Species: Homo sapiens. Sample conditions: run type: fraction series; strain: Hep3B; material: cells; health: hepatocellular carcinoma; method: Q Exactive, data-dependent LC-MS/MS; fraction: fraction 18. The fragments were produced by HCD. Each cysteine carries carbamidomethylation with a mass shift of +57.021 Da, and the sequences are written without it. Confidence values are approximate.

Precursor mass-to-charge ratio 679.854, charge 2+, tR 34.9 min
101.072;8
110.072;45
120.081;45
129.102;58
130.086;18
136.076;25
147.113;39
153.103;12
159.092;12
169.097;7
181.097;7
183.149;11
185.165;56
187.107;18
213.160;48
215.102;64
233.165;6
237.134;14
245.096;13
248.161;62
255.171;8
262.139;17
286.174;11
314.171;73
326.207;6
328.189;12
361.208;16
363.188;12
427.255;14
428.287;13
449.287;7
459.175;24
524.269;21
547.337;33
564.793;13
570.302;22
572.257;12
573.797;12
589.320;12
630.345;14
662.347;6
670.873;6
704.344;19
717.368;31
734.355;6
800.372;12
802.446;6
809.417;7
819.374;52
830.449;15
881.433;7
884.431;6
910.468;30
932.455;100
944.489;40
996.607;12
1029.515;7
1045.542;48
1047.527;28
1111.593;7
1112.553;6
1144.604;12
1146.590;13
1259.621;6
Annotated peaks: y1-H2O at 129.102, y1-NH3 at 130.086, y1 at 147.113, a2 at 187.107, b2 at 215.102, y2 at 262.139, a3 at 286.174, b3 at 314.171, y3 at 361.208, b4 at 427.255, internal-LDDD at 459.175, y5 at 589.320, y6 at 704.344, y7 at 819.374, y8 at 932.455, y9 at 1045.542, y10 at 1144.604
Best hit: VDVILDDDLVDK, probability 99%
Formula: C59H99N13O23
Matched intensity: 43%
Protein: DNA replication licensing factor MCM3 (MCM3, P25205)
Organism: Homo sapiens
Neutral mass: 1357.693 Da
Further peaks fit a co-eluting peptide: RSSPAAFINPPIGTVTPALK, 3+, precursor 679.72. Ions: y4 at 428.287, b6 at 570.302, b7 at 717.368, b8 at 830.449, b9 at 944.489, y10 at 996.607